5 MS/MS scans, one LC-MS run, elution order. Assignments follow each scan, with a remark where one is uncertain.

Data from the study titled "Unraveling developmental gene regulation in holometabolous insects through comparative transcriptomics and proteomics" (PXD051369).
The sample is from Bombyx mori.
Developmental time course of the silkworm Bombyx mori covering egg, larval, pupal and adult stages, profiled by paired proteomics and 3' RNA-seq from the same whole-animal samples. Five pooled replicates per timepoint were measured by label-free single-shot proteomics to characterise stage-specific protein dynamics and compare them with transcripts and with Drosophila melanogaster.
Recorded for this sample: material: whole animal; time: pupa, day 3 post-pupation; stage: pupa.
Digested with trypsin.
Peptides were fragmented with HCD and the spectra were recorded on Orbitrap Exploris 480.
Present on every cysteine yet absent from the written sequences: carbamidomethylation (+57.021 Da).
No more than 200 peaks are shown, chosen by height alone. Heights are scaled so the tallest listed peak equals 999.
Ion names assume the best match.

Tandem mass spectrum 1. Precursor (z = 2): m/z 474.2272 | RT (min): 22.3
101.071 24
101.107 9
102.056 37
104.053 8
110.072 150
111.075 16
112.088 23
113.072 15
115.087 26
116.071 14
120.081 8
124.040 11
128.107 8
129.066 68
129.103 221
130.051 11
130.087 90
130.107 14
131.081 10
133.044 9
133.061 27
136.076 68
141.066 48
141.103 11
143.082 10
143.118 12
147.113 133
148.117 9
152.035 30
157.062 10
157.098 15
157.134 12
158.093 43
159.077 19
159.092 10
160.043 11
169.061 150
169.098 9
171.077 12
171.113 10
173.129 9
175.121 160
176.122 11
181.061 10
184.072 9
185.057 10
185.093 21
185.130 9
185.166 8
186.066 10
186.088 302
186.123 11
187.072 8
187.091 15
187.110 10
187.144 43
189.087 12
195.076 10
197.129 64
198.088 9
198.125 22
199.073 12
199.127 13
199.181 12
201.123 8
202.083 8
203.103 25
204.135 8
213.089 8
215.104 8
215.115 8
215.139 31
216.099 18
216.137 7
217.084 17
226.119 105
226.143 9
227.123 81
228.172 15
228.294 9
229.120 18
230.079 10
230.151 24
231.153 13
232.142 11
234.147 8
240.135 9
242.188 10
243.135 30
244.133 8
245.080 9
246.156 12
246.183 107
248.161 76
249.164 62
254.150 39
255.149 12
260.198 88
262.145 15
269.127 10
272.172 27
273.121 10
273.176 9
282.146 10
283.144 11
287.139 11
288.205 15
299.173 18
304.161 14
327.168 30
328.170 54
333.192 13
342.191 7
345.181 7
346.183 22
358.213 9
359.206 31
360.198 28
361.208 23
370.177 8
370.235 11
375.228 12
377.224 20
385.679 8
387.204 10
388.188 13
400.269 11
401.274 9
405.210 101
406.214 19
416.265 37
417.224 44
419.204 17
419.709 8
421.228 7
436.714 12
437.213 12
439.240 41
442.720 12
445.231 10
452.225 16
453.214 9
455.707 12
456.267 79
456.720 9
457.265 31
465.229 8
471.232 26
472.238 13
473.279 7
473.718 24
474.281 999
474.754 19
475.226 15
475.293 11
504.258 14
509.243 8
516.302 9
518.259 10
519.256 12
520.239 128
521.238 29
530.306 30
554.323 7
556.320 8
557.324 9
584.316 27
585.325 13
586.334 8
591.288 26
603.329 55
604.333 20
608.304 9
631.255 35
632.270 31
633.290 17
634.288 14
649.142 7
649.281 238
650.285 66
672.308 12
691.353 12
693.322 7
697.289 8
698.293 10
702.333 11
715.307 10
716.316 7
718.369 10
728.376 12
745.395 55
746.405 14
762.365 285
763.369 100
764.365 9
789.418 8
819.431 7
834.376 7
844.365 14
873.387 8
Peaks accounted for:
101.07	immonium Q
102.06	immonium E
112.09	immonium R-NH3
158.09	a2+
169.06	b2-NH3+
175.12	y1+
176.12	y1+ isotope
186.09	b2+
187.09	b2+ isotope
282.15	b3-NH3+
287.14	y2-NH3+
299.17	b3+
304.16	y2+
387.20	y3-H2O+
388.19	y3-NH3+
405.21	y3+
406.21	y3+ isotope
436.71	y7-H2O++
437.21	y7-H2O++ isotope
520.24	y4+
521.24	y4+ isotope
649.28	y5+
650.29	y5+ isotope
762.37	y6+
763.37	y6+ isotope
Possible peptides:
1) GQIEDTER (prob. 0.95)
Explained intensity: 28%
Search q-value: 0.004
Precursor neutral mass: 946.440 Da

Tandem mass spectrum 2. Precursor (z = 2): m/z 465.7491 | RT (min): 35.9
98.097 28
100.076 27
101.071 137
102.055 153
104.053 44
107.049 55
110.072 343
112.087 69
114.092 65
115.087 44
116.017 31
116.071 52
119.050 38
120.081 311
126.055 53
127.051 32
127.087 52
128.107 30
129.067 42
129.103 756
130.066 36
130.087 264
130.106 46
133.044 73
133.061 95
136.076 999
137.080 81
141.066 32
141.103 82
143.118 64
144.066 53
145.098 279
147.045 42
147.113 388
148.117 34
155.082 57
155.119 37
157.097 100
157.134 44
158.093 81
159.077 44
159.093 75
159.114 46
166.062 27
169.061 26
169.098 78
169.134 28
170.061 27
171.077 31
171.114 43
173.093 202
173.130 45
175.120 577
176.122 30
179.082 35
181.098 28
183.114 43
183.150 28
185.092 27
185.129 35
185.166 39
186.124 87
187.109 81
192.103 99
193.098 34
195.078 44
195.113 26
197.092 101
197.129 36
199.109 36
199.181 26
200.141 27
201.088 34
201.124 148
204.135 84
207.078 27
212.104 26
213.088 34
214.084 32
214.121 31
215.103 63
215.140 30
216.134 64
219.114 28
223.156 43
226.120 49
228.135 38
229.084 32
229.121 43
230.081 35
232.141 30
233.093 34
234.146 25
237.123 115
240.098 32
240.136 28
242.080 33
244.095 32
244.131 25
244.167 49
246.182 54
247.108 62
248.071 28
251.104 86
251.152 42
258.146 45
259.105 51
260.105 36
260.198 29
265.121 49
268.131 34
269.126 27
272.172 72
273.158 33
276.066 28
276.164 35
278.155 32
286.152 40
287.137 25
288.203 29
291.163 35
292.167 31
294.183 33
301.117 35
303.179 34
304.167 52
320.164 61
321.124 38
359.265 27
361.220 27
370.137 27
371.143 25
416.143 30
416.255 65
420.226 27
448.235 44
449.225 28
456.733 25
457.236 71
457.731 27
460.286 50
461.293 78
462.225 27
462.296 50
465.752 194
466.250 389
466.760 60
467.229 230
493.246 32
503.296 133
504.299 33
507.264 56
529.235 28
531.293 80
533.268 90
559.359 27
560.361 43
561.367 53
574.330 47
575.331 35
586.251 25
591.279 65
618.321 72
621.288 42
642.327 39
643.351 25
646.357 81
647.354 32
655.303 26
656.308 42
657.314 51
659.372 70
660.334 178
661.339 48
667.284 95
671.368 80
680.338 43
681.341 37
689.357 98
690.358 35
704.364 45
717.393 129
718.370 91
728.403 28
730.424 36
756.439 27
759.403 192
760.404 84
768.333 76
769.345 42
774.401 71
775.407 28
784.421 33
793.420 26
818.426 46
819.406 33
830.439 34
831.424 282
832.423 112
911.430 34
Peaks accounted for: -
Possible peptides: no confident match
Precursor neutral mass: 929.484 Da

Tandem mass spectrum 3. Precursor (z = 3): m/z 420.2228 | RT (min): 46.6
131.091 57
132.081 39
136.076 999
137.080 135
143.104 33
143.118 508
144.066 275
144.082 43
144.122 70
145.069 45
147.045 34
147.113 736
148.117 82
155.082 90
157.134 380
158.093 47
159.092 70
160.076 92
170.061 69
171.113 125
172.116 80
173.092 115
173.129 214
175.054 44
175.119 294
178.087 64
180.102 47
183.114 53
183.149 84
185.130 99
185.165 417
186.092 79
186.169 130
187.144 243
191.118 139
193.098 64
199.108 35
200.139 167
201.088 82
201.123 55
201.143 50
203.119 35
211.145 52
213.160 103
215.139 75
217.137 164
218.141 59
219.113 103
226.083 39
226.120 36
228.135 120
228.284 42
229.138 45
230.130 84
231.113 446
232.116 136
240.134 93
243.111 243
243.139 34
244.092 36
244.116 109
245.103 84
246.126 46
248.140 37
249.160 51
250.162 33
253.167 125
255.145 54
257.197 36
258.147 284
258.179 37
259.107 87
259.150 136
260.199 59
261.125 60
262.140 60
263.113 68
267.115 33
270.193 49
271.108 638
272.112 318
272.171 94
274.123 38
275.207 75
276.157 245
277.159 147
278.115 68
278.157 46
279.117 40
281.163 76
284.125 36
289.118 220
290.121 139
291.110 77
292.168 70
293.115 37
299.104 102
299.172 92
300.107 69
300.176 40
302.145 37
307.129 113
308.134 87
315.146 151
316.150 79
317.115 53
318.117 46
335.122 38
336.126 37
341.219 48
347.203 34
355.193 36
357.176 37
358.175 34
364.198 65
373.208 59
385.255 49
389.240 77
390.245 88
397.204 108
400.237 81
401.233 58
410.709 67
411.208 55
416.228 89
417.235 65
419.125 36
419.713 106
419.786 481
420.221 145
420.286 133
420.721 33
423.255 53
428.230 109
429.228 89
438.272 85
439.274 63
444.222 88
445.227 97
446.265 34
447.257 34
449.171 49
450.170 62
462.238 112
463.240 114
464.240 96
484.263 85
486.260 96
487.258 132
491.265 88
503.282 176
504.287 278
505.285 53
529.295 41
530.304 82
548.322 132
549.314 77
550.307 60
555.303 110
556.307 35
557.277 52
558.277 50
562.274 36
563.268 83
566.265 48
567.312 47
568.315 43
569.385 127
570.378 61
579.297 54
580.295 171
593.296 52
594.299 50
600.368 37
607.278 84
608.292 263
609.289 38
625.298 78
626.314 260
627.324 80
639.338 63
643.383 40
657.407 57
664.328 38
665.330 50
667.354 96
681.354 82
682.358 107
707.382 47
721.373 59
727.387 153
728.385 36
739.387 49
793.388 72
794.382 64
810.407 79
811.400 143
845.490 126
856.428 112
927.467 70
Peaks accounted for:
157.13	a2+
158.09	y1-NH3+
175.12	y1+
185.13	b2+
278.16	y5++
347.20	y3+
355.19	y7-H2O++
364.20	y7++
420.22	p+++
484.26	y4+
555.30	y5+
556.31	y5+ isotope
727.39	y7+
728.39	y7+ isotope
856.43	y8+
927.47	y9+
Possible peptides:
1) ALFAETAAHTAR (prob. 0.80)
2) anything else (prob. 0.20)
Precursor neutral mass: 1257.647 Da

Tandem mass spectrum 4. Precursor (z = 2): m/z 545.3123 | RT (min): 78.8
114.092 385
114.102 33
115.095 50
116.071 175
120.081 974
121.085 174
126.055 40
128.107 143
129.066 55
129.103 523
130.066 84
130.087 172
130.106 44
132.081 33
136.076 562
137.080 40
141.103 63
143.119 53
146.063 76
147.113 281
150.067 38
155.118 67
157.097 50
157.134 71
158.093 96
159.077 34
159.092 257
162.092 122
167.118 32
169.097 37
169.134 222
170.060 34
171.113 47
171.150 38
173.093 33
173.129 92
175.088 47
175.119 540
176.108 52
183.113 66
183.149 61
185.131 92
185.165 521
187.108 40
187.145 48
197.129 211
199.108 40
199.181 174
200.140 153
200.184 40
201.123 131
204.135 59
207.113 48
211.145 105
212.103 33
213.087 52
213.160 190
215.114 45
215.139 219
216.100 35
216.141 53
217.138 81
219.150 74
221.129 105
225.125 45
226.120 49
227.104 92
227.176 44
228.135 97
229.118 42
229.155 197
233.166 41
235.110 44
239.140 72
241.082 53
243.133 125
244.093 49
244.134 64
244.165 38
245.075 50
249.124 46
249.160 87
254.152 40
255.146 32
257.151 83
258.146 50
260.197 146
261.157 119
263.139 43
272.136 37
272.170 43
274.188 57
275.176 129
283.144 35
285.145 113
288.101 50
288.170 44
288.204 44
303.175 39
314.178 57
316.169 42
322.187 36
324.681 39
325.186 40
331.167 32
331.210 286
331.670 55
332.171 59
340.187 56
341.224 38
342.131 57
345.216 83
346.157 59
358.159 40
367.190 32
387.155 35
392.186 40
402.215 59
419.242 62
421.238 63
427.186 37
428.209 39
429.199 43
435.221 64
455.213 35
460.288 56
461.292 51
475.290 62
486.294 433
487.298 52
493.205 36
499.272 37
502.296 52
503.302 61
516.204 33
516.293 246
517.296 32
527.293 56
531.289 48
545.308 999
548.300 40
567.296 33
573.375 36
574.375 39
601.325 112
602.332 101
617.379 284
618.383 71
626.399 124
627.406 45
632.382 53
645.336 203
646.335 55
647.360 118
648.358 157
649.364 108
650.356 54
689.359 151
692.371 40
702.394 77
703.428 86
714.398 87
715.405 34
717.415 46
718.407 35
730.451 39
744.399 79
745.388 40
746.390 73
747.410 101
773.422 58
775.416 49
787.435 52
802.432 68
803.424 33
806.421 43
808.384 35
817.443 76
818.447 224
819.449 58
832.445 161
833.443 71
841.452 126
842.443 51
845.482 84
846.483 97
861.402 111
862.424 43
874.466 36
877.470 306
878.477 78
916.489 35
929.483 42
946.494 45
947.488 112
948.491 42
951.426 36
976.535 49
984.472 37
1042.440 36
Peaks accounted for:
129.10	y1-H2O+
130.09	y1-NH3+
130.11	y1-H2O+ isotope
136.08	immonium Y
137.08	immonium Y isotope
147.11	y1+
185.17	a2+
213.16	b2+
260.20	y2+
340.19	int. PEL
342.13	int. DPE
455.21	int. IDPE
486.29	y4+
487.30	y4+ isotope
601.33	y5+
877.47	y7+
878.48	y7+ isotope
976.54	y8+
Possible peptides:
1) IVYIDPELK (prob. 0.90)
Explained intensity: 19%
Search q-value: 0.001
Precursor neutral mass: 1088.610 Da

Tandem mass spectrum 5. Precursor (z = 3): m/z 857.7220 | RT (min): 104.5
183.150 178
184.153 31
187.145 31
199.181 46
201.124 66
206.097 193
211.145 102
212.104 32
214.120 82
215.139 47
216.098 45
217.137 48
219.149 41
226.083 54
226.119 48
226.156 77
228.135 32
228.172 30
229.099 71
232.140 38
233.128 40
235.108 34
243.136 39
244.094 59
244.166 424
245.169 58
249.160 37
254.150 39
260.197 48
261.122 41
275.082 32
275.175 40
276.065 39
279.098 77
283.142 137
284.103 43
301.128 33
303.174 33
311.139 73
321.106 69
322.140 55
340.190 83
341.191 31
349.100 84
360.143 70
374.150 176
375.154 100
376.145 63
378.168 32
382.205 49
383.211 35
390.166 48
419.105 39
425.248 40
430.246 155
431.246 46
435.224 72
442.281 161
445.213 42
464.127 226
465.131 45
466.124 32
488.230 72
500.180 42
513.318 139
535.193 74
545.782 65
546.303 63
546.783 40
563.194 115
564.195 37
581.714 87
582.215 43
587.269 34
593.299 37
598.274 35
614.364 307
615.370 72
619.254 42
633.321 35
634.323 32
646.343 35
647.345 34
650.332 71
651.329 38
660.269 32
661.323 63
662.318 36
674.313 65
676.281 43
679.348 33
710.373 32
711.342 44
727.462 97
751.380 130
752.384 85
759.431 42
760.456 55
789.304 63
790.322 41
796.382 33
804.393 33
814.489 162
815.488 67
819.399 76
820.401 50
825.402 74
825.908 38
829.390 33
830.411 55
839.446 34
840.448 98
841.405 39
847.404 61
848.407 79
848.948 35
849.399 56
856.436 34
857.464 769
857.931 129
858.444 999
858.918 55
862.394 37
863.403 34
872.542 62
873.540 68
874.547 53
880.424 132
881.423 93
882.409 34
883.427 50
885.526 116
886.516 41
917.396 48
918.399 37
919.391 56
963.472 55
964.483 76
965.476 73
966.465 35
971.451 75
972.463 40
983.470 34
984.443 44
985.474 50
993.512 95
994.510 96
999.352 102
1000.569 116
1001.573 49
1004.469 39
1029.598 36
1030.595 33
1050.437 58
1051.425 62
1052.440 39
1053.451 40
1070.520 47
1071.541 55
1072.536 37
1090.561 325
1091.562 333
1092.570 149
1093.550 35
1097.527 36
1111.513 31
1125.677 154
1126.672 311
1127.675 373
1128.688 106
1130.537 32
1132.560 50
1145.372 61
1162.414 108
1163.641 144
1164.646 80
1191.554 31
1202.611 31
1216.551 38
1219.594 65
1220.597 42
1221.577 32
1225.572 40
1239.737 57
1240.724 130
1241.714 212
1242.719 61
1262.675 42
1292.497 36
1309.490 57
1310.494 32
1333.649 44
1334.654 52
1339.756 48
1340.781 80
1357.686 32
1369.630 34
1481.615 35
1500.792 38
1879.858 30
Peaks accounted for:
232.14	y2+
425.25	y4-NH3+
442.28	y4+
513.32	y5+
535.19	b4-NH3+
614.36	y6+
615.37	y6+ isotope
727.46	y7+
814.49	y8+
815.49	y8+ isotope
885.53	y9+
999.35	b8+
1145.37	b9-NH3+
1162.41	b9+
1262.68	y12+
1309.49	b10+
1310.49	b10+ isotope
Possible peptides:
1) QFEM[Oxidation]M[Oxidation]GDQYFVYDASITAPLGR (prob. 0.90)
Explained intensity: 11%
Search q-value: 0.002
Precursor neutral mass: 2570.144 Da